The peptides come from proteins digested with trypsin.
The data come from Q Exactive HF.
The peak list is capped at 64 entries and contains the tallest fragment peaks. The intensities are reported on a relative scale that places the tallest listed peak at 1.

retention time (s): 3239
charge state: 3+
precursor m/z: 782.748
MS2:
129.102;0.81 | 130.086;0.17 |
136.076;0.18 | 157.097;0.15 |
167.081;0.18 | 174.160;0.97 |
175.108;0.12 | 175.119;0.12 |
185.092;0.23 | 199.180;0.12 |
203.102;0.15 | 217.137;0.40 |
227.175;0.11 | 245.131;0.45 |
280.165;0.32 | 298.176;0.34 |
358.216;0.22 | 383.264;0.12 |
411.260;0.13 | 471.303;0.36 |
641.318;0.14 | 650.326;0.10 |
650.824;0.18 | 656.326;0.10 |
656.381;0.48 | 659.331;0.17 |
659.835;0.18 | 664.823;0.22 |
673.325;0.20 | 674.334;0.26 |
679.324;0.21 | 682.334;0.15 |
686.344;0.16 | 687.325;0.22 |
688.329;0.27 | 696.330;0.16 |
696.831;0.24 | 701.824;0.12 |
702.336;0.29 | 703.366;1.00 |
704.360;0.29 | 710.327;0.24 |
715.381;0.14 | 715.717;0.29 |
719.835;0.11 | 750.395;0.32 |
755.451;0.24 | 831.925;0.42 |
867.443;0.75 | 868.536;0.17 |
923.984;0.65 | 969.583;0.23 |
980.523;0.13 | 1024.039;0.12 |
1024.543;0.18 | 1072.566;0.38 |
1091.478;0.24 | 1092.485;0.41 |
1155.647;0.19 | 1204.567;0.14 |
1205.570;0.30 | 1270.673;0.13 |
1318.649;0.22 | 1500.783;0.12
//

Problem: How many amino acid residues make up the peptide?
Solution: Its length is 22 residues.

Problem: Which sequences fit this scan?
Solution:
1. TTPSIIAYTQDGETLVGQPAKR | 0.99

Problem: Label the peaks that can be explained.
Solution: 175.119 is y1 | 471.303 is y4 | 656.381 is y6 | 755.451 is y7 | 868.536 is y8 | 969.583 is y9 | 1155.647 is y11 | 1270.673 is y12 | 750.395 is y14^2 | 831.925 is y15^2 | 867.443 is y16^2 | 923.984 is y17^2 | 980.523 is y18^2 | 1024.039 is y19^2 | 1072.566 is y20^2 | 715.381 is y20^3 | 203.102 is b2 | 185.092 is b2-18 | 175.108 is a2 | 280.165 is int. PSI-18 | 298.176 is int. PSI | 411.260 is int. PSII | 136.076 is Y immonium | 715.717 is y20^3 iso1 | 1024.543 is y19^2 iso1